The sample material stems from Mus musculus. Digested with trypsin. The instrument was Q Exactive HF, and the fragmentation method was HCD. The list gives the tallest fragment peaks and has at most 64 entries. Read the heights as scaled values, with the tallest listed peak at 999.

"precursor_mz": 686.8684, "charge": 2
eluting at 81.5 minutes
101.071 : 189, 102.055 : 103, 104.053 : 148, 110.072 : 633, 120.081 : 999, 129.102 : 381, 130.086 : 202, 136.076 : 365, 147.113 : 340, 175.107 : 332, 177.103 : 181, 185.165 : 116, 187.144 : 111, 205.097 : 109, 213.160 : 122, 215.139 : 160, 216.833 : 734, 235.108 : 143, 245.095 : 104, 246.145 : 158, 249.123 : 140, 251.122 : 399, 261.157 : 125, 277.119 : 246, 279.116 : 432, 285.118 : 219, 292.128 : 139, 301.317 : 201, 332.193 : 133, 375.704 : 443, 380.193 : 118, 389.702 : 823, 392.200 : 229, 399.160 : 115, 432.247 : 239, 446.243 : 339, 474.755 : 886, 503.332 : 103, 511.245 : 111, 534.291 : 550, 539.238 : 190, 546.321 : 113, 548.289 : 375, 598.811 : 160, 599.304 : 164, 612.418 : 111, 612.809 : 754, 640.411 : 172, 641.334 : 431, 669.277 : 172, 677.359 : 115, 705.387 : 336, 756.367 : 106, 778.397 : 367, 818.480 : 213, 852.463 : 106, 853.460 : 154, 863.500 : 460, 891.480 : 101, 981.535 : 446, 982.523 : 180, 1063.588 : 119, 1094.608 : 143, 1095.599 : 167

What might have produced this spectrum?
MFLYLSDLSRK (confidence 99%)

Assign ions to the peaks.
104.053 Imm-M, 120.081 Imm-F, 129.102 y1-H2O, 130.086 y1-NH3, 136.076 Imm-Y, 147.113 y1, 251.122 a2, 279.116 b2, 392.200 b3, 503.332 y4, 705.387 y6, 818.480 y7, 981.535 y8, 1094.608 y9